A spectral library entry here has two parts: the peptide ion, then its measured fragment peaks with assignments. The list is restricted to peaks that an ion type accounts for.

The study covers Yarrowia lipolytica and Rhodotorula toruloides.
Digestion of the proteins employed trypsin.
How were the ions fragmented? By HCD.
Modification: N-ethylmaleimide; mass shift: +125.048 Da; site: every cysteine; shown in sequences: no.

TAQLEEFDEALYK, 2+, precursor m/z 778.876
• 120.080 [32] (immonium F)
• 145.096 [22] (a2)
• 173.091 [22] (b2)
• 301.150 [33] (b3)
• 310.173 [19] (y2)
• 683.828 [22] (y11-H2O++)
• 738.368 [24] (y6)
• 885.439 [41] (y7)
• 1014.474 [43] (y8)
• 1143.517 [100] (y9)
• 1256.602 [54] (y10)
Confidence in the match: almost certain, 99%

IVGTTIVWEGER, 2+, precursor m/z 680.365
• 175.118 [27] (y1)
• 185.164 [47] (a2)
• 213.160 [28] (b2)
• 676.305 [29] (y5)
• 775.372 [55] (y6)
• 989.500 [28] (y8)
• 1147.567 [100] (y10)
• 1246.630 [16] (y11)
Confidence in the match: almost certain, 99%

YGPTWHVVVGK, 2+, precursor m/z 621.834
• 110.070 [26] (immonium H)
• 129.101 [26] (y1-H2O)
• 130.085 [17] (y1-NH3)
• 136.075 [44] (immonium Y)
• 147.112 [30] (y1)
• 204.133 [41] (y2)
• 303.200 [18] (y3)
• 402.269 [18] (y4)
• 501.336 [17] (y5)
• 511.792 [100] (y9++)
• 540.303 [74] (y10++)
• 638.398 [22] (y6)
• 824.476 [30] (y7)
• 841.404 [20] (b7)
• 940.466 [18] (b8)
• 1022.554 [19] (y9)
• 1039.530 [33] (b9)
• 1096.549 [14] (b10)
Confidence in the match: almost certain, 99%

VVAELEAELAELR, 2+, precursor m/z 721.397
• 143.118 [2] (int(VA-CO))
• 171.113 [4] (int(VA))
• 171.149 [52] (a2)
• 173.092 [4] (int(AE-CO))
• 175.119 [8] (y1)
• 199.144 [42] (b2)
• 201.087 [16] (int(AE))
• 215.139 [3] (int(EL-CO))
• 243.134 [5] (int(EL))
• 270.181 [19] (b3)
• 288.203 [11] (y2)
• 300.156 [8] (int(VAE))
• 314.172 [12] (int(AEL))
• 371.229 [6] (a4)
• 372.176 [3] (int(ELE))
• 399.225 [22] (b4)
• 413.240 [11] (int(VAEL))
• 417.246 [13] (y3)
• 443.214 [6] (int(AELE))
• 484.315 [6] (a5)
• 488.284 [23] (y4)
• 512.310 [8] (b5)
• 522.291 [4] (y9++)
• 601.368 [20] (y5)
• 613.329 [5] (y11-H2O++)
• 622.334 [4] (y11++)
• 641.351 [6] (b6)
• 712.391 [8] (b7)
• 730.411 [29] (y6)
• 801.448 [60] (y7)
• 841.435 [5] (b8)
• 912.478 [5] (y8-H2O)
• 930.490 [86] (y8)
• 954.514 [2] (b9)
• 1025.552 [2] (b10)
• 1043.573 [60] (y9)
• 1154.604 [3] (b11)
• 1172.617 [33] (y10)
• 1225.651 [4] (y11-H2O)
• 1243.654 [100] (y11)
• 1342.724 [4] (y12)
Confidence in the match: almost certain, 99%

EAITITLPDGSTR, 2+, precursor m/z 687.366
• 173.090 [6] (a2)
• 175.118 [2] (y1)
• 183.075 [7] (b2-H2O)
• 187.143 [7] (int(IT-CO))
• 197.128 [3] (int(IT-H2O))
• 201.085 [20] (b2)
• 215.138 [9] (int(IT))
• 286.176 [2] (a3)
• 296.157 [4] (b3-H2O)
• 314.169 [10] (b3)
• 326.172 [3] (int(LPD))
• 397.206 [32] (b4-H2O)
• 415.217 [13] (b4)
• 420.219 [19] (y4)
• 500.306 [3] (a5)
• 510.289 [10] (b5-H2O)
• 528.298 [3] (b5)
• 535.243 [2] (y5)
• 611.338 [13] (b6-H2O)
• 615.266 [3] (y6-NH3)
• 629.349 [3] (b6)
• 632.297 [80] (y6)
• 745.380 [26] (y7)
• 846.428 [100] (y8)
• 959.513 [34] (y9)
• 1060.560 [53] (y10)
• 1173.638 [4] (y11)
Confidence in the match: almost certain, 99%